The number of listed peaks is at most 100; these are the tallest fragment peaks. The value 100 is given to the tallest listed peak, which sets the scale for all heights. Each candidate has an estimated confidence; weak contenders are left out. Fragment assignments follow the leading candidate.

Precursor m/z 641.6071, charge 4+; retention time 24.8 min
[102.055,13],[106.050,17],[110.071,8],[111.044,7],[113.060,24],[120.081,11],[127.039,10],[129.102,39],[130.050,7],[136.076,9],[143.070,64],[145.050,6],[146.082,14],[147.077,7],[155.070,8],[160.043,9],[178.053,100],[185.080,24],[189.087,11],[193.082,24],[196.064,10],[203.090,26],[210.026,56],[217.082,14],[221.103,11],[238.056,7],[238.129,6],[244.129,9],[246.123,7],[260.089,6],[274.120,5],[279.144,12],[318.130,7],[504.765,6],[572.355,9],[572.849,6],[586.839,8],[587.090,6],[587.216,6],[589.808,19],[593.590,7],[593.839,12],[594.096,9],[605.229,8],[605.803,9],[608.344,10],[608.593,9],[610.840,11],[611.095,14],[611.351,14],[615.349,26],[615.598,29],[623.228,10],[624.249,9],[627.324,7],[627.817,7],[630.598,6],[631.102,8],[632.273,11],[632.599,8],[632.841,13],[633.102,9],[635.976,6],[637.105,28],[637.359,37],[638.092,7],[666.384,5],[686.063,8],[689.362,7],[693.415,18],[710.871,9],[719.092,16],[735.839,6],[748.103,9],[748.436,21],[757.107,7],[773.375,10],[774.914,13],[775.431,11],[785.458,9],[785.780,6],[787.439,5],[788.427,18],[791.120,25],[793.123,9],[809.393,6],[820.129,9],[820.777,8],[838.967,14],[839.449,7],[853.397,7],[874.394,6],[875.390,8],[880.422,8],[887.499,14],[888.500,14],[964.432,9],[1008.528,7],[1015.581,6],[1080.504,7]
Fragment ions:
| m/z | ion |
|---|---|
| 106.050 | y1 |
| 193.082 | y2 |
| 589.808 | y11++ |
| 710.871 | y13++ |
| 774.914 | y14++ |
| 838.967 | y15++ |
| 888.500 | y16++ |
| 189.087 | b2 |
| 689.362 | b7 |
| 788.427 | b8 |
| 887.499 | b9 |
| 1015.581 | b10 |
| 572.355 | b11++ |
| 693.415 | b13++ |
| 686.063 | b19+++ |
| 719.092 | b20+++ |
| 748.103 | b21+++ |
| 791.120 | b22+++ |
| 820.129 | b23+++ |
| 637.105 | parent-H2O++++ |
| 637.359 | parent-NH3++++ |
| 102.055 | imm E |
| 748.436 | b21+++ 13C |
Potential peptides:
1) TSSSRAVVVKKIETRDGKLVSESS (0.99)
Modified residues: none
Molecular formula: C107H191N33O39
Calculated mass: 2562.3977 Da
Error: +0.6 ppm
Share of listed intensity explained: 27%
Bond coverage: 12 of 23
Protein match: Keratin, type II cytoskeletal 8 (KRT8, P05787)
Position in protein: 455-478
Protein's organism: Homo sapiens

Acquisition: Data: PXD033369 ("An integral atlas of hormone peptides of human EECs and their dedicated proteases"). The sample originates from Homo sapiens. Sample conditions: genotype: wild type. Data were acquired on peptides that had not been treated with a protease. The instrument was Orbitrap Exploris 480.